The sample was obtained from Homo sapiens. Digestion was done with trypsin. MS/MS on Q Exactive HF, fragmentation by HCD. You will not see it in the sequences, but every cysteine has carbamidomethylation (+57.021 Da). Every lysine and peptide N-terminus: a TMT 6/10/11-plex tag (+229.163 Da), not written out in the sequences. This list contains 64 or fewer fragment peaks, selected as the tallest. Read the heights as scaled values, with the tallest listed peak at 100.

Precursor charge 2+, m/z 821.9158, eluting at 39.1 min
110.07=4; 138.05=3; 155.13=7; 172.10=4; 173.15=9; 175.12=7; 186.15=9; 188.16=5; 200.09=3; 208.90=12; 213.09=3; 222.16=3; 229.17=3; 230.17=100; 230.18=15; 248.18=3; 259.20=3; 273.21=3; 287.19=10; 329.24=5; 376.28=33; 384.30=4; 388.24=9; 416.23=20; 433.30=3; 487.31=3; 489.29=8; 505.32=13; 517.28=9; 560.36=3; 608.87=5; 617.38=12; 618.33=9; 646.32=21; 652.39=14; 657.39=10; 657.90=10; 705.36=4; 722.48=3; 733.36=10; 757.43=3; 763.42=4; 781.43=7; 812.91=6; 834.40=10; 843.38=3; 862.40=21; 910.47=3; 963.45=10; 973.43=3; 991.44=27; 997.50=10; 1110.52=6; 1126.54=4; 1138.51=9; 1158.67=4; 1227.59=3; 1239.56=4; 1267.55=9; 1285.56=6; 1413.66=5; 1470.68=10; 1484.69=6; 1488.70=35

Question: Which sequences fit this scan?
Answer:
1. GETESEEFEK (0.99)

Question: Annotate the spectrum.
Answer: 230.17 -> tag ion; 259.20 -> a1; 287.19 -> b1; 376.28 -> y1; 388.24 -> a2; 416.23 -> b2; 487.31 -> y2-H2O; 489.29 -> a3; 505.32 -> y2; 517.28 -> b3; 618.33 -> a4; 646.32 -> b4; 652.39 -> y3; 705.36 -> a5; 733.36 -> b5; 763.42 -> y4-H2O; 781.43 -> y4; 812.91 -> p-H2O^2+; 834.40 -> a6; 862.40 -> b6; 910.47 -> y5; 963.45 -> a7; 973.43 -> b7-H2O; 991.44 -> b7; 997.50 -> y6; 1110.52 -> a8; 1126.54 -> y7; 1138.51 -> b8; 1227.59 -> y8; 1239.56 -> a9; 1267.55 -> b9

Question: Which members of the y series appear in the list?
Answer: y1, y2, y3, y4, y5, y6, y7 and y8.

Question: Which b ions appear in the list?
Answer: b1, b2, b3, b4, b5, b6, b7, b8 and b9.

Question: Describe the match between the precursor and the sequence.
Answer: +1.9 ppm, based on a calculated m/z of 821.9142.

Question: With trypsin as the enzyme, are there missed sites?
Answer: There are none.